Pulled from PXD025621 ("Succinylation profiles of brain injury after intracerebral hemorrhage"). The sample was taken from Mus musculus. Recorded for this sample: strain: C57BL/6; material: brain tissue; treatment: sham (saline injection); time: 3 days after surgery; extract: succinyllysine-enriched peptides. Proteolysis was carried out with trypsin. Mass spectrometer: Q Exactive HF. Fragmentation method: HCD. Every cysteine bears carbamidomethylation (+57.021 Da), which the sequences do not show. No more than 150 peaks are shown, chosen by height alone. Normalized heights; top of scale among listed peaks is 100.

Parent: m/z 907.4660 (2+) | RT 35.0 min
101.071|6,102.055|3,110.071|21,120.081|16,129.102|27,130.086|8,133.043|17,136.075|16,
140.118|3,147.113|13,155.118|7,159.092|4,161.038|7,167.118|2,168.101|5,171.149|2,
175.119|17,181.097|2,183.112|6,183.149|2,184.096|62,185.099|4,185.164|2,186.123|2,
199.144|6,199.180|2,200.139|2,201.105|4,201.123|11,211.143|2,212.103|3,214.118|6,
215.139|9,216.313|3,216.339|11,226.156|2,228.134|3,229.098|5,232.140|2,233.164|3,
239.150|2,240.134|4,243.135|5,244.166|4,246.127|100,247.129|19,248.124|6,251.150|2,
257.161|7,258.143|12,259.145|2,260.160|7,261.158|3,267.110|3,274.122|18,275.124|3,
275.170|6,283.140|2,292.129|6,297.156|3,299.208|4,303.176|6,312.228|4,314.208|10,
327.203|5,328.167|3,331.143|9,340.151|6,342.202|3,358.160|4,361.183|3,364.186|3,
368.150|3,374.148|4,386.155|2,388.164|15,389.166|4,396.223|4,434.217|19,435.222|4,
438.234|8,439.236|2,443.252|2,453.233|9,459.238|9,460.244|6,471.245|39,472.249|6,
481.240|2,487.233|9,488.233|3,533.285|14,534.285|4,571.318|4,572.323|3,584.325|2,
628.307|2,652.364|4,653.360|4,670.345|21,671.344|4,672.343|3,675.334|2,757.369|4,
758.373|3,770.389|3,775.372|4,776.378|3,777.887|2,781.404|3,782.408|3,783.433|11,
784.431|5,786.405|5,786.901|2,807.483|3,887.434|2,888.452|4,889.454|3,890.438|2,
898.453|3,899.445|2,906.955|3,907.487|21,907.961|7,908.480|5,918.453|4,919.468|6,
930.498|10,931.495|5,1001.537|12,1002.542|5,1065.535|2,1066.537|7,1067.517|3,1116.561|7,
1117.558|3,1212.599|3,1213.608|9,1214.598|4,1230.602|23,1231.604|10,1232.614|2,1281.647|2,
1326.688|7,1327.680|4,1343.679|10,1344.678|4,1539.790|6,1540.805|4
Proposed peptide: LEK[Succinyl]INDAFLHVMQR
Conf.: very high, 99%
Mods: succinylation on K3 | Formula: C80H128N22O24S | Calculated mass: 1812.9193 Da | Precursor error: -1.0 ppm | Share of listed intensity explained: 31% | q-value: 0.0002 | Neutral mass: 1812.917 Da
Interpreted peaks: 175.119 is y1+; 303.176 is y2+; 434.217 is y3+; 533.285 is y4+; 670.345 is y5+; 783.433 is y6+; 930.498 is y7+; 1001.537 is y8+; 1116.561 is y9+; 1230.602 is y10+; 1343.679 is y11+; 786.405 is y12++; 243.135 is b2+; 471.245 is b3+; 584.325 is b4+; 1281.647 is b10+; 1212.599 is y10-H2O+; 777.887 is y12-NH3++; 453.233 is b3-H2O+; 215.139 is a2+; 443.252 is a3+; 898.453 is precursor-H2O++; 101.071 is imm(Q); 102.055 is imm(E); 110.071 is imm(H); 120.081 is imm(F); 435.222 is y3+ isotope; 472.249 is b3+ isotope; 534.285 is y4+ isotope; 671.344 is y5+ isotope; 672.343 is y5+ 2nd isotope; 784.431 is y6+ isotope; 786.901 is y12++ isotope; 931.495 is y7+ isotope; 1002.542 is y8+ isotope; 1117.558 is y9+ isotope; 1231.604 is y10+ isotope; 1232.614 is y10+ 2nd isotope; 1344.678 is y11+ isotope